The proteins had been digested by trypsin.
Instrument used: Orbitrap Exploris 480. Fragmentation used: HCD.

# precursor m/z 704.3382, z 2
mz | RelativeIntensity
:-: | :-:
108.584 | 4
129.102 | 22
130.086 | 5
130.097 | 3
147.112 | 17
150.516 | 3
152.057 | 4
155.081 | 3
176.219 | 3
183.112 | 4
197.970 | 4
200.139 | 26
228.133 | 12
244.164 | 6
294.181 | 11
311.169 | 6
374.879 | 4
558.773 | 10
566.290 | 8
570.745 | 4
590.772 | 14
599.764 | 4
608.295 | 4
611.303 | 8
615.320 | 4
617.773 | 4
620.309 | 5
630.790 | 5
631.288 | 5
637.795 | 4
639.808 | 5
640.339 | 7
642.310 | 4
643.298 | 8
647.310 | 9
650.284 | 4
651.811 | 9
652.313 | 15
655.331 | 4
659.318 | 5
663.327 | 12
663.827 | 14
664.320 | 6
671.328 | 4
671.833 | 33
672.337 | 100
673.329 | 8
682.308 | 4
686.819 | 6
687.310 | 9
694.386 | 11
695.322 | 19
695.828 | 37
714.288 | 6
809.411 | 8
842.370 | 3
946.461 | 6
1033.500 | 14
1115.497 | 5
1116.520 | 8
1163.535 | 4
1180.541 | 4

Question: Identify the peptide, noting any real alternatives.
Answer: NLM[Oxidation]SHDKGNTFK
Match confidence: 99%

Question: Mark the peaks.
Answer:
| m/z | ion |
|---|---|
| 147.112 | y1 |
| 294.181 | y2 |
| 566.290 | y5 |
| 694.386 | y6 |
| 809.411 | y7 |
| 946.461 | y8 |
| 1033.500 | y9 |
| 1180.541 | y10 |
| 590.772 | y10++ |
| 647.310 | y11++ |
| 228.133 | b2 |
| 714.288 | b6 |
| 842.370 | b7 |
| 631.288 | b11++ |
| 129.102 | y1-H2O |
| 130.086 | y1-NH3 |
| 1163.535 | y10-NH3 |
| 558.773 | y10-CH4SO++ |
| 311.169 | b3-CH4SO |
| 650.284 | b6-CH4SO |
| 200.139 | a2 |
| 672.337 | p-CH4SO++ |
| 695.322 | p-H2O++ |
| 695.828 | p-NH3++ |

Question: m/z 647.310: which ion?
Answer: You are looking at y11++ at m/z 647.310, which corresponds to the last 11 residues (LMSHDKGNTFK), charge 2+.